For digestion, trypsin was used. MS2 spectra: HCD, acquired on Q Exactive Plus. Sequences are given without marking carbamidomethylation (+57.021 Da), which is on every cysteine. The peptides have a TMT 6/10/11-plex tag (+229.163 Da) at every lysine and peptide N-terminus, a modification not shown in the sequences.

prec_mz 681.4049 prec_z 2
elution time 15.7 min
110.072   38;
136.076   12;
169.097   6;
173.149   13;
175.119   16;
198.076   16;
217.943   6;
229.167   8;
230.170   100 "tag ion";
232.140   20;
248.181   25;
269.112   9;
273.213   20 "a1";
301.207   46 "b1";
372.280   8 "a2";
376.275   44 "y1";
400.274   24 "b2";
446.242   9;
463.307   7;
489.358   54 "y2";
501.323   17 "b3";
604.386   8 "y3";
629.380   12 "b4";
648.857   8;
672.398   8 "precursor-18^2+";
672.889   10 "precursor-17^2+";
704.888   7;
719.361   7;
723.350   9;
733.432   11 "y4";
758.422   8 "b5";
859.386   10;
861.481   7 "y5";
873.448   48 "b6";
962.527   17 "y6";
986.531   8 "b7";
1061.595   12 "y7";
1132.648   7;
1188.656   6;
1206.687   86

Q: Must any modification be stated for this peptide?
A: No modifications to list.

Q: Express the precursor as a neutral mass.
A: Evaluating 2 × (m/z − 1.00728) gives 1360.795 Da.

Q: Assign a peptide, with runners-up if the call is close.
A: AVTQEDIK, very high

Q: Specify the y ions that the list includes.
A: y1, y2, y3, y4, y5, y6 and y7.